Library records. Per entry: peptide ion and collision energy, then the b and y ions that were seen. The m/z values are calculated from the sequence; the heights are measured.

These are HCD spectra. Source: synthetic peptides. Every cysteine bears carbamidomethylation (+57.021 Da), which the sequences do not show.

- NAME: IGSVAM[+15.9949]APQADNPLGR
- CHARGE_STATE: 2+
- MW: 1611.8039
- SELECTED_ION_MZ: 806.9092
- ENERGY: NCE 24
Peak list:
(171.1128, 19) (b2) / (175.1190, 41) (y1) / (232.1404, 136) (y2) / (258.1448, 71) (b3) / (345.2245, 19) (y3)
(357.2133, 56) (b4) / (428.2504, 75) (b5) / (442.2773, 219) (y4) / (484.2514, 56) (y9++) / (519.7700, 23) (y10++)
(556.3202, 179) (y5) / (575.2858, 110) (b6) / (593.2877, 41) (y11++) / (628.8062, 141) (y12++) / (646.3229, 285) (b7)
(671.3471, 96) (y6) / (678.3405, 66) (y13++) / (721.8564, 73) (y14++) / (742.3842, 95) (y7) / (743.3756, 31) (b8)
(750.3672, 66) (y15++) / (870.4428, 33) (y8) / (871.4342, 38) (b9) / (942.4713, 25) (b10) / (967.4955, 1000) (y9)
(1038.5327, 332) (y10) / (1057.4983, 40) (b11) / (1171.5413, 45) (b12) / (1185.5681, 198) (y11) / (1256.6052, 196) (y12)
(1268.5940, 4) (b13) / (1355.6736, 6) (y13) / (1381.6780, 26) (b14) / (1438.6995, 10) (b15) / (1442.7057, 4) (y14)
(1499.7271, 2) (y15)

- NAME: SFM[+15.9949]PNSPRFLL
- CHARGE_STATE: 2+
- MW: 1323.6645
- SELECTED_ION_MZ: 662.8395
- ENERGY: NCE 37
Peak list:
(132.1019, 19) (y1) / (235.1077, 124) (b2) / (245.1860, 11) (y2) / (382.1431, 58) (b3) / (472.2716, 29) (y8++)
(548.3555, 5) (y4) / (645.4083, 109) (y5) / (732.4403, 93) (y6) / (846.4832, 81) (y7) / (943.5359, 1000) (y8)
(1090.5714, 31) (y9)

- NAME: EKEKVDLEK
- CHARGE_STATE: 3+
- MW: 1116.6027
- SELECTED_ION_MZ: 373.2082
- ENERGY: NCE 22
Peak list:
(147.1128, 458) (y1) / (258.1448, 302) (b2) / (276.1554, 96) (y2) / (302.1711, 85) (y5++) / (365.1925, 99) (b6++)
(366.2185, 118) (y6++) / (389.2395, 453) (y3) / (421.7346, 648) (b7++) / (430.7398, 326) (y7++) / (486.2558, 740) (b8++)
(494.7873, 283) (y8++) / (504.2664, 1000) (y4) / (515.2824, 310) (b4) / (603.3348, 211) (y5)

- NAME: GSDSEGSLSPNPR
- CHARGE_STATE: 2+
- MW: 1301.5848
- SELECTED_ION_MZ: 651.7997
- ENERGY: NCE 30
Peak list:
(145.0608, 95) (b2) / (175.1190, 179) (y1) / (260.0877, 82) (b3) / (272.1717, 191) (y2) / (347.1198, 123) (b4)
(476.1623, 89) (b5) / (483.2674, 695) (y4) / (570.2994, 740) (y5) / (620.2158, 33) (b7) / (683.3835, 367) (y6)
(770.4155, 259) (y7) / (827.4370, 1000) (y8) / (956.4796, 263) (y9) / (1043.5116, 101) (y10)

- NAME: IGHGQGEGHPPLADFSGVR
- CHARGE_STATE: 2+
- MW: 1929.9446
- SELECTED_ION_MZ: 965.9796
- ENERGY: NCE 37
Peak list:
(175.1190, 144) (y1) / (308.1717, 132) (b3) / (331.2088, 38) (y3) / (365.1932, 72) (b4) / (418.2408, 44) (y4)
(493.2518, 66) (b5) / (529.7851, 55) (y10++) / (550.2732, 39) (b6) / (565.3093, 520) (y5) / (679.3158, 49) (b7)
(680.3362, 73) (y6) / (736.3373, 75) (b8) / (751.3734, 44) (y7) / (812.3973, 33) (y16++) / (829.3895, 21) (b17++)
(864.4574, 25) (y8) / (873.3962, 188) (b9) / (880.9268, 28) (y17++) / (909.4375, 23) (y18++) / (961.5101, 182) (y9)
(1058.5629, 1000) (y10) / (1195.6218, 72) (y11) / (1252.6433, 118) (y12) / (1438.7074, 90) (y14) / (1623.7874, 37) (y16)

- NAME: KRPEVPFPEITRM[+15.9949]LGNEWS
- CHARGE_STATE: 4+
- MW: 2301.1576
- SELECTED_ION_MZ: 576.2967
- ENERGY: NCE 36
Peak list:
(106.0499, 1000) (y1) / (285.2033, 85) (b2) / (292.1292, 221) (y2) / (305.6872, 154) (b5++) / (354.2136, 890) (b6++)
(427.7478, 789) (b7++) / (476.2742, 95) (b8++) / (511.2987, 185) (b4) / (533.2888, 92) (b13+++) / (540.7955, 193) (b9++)
(570.9835, 27) (b14+++) / (589.9907, 27) (b15+++) / (597.3375, 107) (b10++) / (610.3671, 464) (b5) / (628.0049, 52) (b16+++)
(647.8613, 25) (b11++) / (671.0192, 120) (b17+++) / (707.4199, 58) (b6) / (799.4296, 83) (b13++) / (854.4883, 522) (b7)
(855.9716, 69) (b14++) / (884.4824, 119) (b15++) / (941.5038, 240) (b16++) / (1006.0251, 204) (b17++) / (1080.5836, 31) (b9)

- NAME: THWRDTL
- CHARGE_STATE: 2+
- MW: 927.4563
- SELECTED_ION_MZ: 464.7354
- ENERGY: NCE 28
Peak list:
(132.1019, 46) (y1) / (233.1496, 28) (y2) / (239.1139, 490) (b2) / (291.1508, 8) (b4++) / (348.6642, 102) (b5++)
(399.1881, 80) (b6++) / (414.2116, 700) (y6++) / (425.1932, 43) (b3) / (504.2776, 103) (y4) / (581.2943, 4) (b4)
(690.3569, 1000) (y5) / (696.3212, 19) (b5) / (797.3689, 10) (b6) / (827.4158, 30) (y6)

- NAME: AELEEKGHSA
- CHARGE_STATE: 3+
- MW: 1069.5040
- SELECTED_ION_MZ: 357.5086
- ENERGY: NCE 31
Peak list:
(177.0870, 721) (y2) / (201.0870, 618) (b2) / (314.1459, 437) (y3) / (371.1674, 659) (y4) / (435.7194, 262) (y8++)
(491.2354, 189) (b9++) / (499.2623, 626) (y5) / (628.3049, 575) (y6) / (757.3475, 1000) (y7)

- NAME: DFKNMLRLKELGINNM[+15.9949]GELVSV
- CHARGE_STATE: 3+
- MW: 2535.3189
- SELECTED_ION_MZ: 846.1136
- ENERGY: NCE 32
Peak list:
(118.0863, 186) (y1) / (205.1183, 1000) (y2) / (263.1026, 26) (b2) / (304.1867, 70) (y3) / (391.1976, 21) (b3)
(417.2708, 6) (y4) / (453.2367, 14) (b7++) / (505.2405, 38) (b4) / (509.7787, 9) (b8++) / (573.8262, 29) (b9++)
(603.3348, 6) (y6) / (636.2810, 18) (b5) / (638.3475, 40) (b10++) / (694.8896, 52) (b11++) / (723.4003, 38) (b12++)
(749.3651, 17) (b6) / (779.9423, 72) (b13++) / (836.9638, 83) (b14++) / (893.9853, 85) (b15++) / (894.4879, 78) (y16++)
(905.4662, 36) (b7) / (967.5030, 38) (b16++) / (996.0137, 62) (b17++) / (1018.5502, 38) (b8) / (1060.5350, 315) (b18++)
(1117.0770, 199) (b19++) / (1146.6453, 39) (b9) / (1166.6112, 72) (b20++) / (1275.6877, 22) (b10)

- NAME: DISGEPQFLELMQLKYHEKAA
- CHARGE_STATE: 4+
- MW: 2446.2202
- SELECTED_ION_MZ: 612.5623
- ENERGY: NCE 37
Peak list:
(161.0921, 247) (y2) / (229.1183, 1000) (b2) / (289.1870, 723) (y3) / (316.1503, 150) (b3) / (418.2296, 269) (y4)
(502.2144, 287) (b5) / (555.2885, 329) (y5) / (609.8186, 266) (y10++) / (649.3450, 354) (y16+++) / (666.3607, 309) (y11++)
(718.3519, 414) (y6) / (730.8820, 251) (y12++) / (787.4240, 355) (y13++) / (846.4468, 329) (y7) / (860.9582, 467) (y14++)
(924.9875, 112) (y15++) / (959.5309, 281) (y8) / (973.5139, 199) (y16++) / (1087.5895, 132) (y9) / (1218.6300, 189) (y10)

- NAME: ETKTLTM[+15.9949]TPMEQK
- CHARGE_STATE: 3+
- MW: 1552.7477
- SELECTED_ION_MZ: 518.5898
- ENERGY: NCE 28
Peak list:
(147.1128, 142) (y1) / (275.1714, 181) (y2) / (316.6573, 330) (y5++) / (367.1811, 27) (y6++) / (404.2140, 87) (y3)
(535.2545, 113) (y4) / (632.3073, 1000) (y5) / (662.3360, 67) (y11++) / (674.3719, 62) (b6) / (712.8598, 45) (y12++)
(733.3549, 276) (y6) / (880.3903, 58) (y7)

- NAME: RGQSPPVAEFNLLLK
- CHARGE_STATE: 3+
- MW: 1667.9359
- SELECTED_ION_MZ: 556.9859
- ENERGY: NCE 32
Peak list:
(147.1128, 82) (y1) / (215.1139, 36) (b4++) / (260.1969, 105) (y2) / (263.6403, 485) (b5++) / (312.1666, 318) (b6++)
(342.1884, 62) (b3) / (361.7008, 21) (b7++) / (373.2809, 118) (y3) / (374.2418, 8) (y6++) / (397.2194, 75) (b8++)
(429.2205, 1000) (b4) / (461.7407, 41) (b9++) / (486.3650, 72) (y4) / (526.2732, 106) (b5) / (535.2749, 9) (b10++)
(600.4079, 125) (y5) / (620.8687, 70) (y11++) / (648.8384, 33) (b12++) / (722.3944, 397) (b7) / (747.4763, 358) (y6)
(793.4315, 153) (b8) / (876.5189, 290) (y7) / (922.4741, 108) (b9) / (947.5560, 612) (y8) / (1046.6245, 121) (y9)
(1143.6772, 109) (y10) / (1183.5854, 18) (b11)

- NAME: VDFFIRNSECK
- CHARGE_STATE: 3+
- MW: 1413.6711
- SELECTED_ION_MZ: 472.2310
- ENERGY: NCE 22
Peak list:
(147.1128, 8) (y1) / (215.1026, 194) (b2) / (307.1435, 34) (y2) / (362.1711, 22) (b3) / (389.7159, 5) (b6++)
(397.1847, 24) (y6++) / (436.1860, 2) (y3) / (453.7267, 90) (y7++) / (509.2395, 4) (b4) / (527.2609, 171) (y8++)
(600.7952, 1000) (y9++) / (637.2610, 10) (y5) / (658.3086, 870) (y10++) / (793.3621, 4) (y6) / (906.4462, 3) (y7)

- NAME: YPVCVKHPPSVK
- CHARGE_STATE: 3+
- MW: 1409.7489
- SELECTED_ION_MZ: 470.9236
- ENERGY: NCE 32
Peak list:
(147.1128, 161) (y1) / (246.1812, 37) (y2) / (261.1234, 86) (b2) / (264.1630, 267) (y5++) / (332.6925, 78) (y6++)
(333.2133, 30) (y3) / (360.1918, 25) (b3) / (396.7400, 11) (y7++) / (430.2660, 224) (y4) / (442.7260, 10) (b7++)
(446.2742, 17) (y8++) / (491.2524, 8) (b8++) / (520.2224, 16) (b4) / (526.2895, 432) (y9++) / (527.3188, 1000) (y5)
(575.8237, 352) (y10++) / (583.2948, 15) (b10++) / (619.2908, 18) (b5) / (624.3501, 490) (y11++) / (632.8290, 6) (b11++)
(664.3777, 166) (y6) / (747.3858, 16) (b6) / (792.4727, 88) (y7) / (891.5411, 70) (y8) / (1051.5717, 97) (y9)
(1150.6401, 17) (y10)